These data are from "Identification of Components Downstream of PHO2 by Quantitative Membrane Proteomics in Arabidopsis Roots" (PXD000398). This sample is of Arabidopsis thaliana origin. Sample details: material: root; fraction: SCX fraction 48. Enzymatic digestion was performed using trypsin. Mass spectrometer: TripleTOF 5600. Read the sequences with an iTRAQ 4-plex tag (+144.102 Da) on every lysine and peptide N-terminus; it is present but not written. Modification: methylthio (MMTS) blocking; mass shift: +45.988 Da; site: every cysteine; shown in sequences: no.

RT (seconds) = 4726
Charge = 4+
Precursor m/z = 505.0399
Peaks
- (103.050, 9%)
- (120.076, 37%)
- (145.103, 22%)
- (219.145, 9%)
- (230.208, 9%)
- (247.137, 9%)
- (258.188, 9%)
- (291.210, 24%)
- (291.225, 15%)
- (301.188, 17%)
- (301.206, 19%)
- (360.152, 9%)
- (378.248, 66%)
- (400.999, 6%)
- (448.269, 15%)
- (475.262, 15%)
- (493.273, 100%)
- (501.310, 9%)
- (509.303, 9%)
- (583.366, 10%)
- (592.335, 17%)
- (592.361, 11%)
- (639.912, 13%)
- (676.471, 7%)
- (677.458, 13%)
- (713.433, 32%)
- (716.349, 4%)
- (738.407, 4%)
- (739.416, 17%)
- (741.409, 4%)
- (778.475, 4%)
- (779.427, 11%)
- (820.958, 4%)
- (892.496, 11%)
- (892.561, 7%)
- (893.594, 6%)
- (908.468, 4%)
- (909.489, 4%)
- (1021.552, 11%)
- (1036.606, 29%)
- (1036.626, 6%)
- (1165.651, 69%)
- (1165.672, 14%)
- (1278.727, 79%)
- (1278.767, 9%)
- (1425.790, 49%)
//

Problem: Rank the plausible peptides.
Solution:
1) LFKPFDELFVDSK, secure

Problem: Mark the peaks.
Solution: 247.14 is y3(2+); 258.19 is b1; 291.21 is y1; 360.15 is int. PFD; 378.25 is y2; 475.26 is y3-H2O; 493.27 is y3; 592.34 is y4; 677.46 is b3; 739.42 is y5; 1036.61 is b6; 1165.65 is b7; 1278.73 is b8; 1425.79 is b9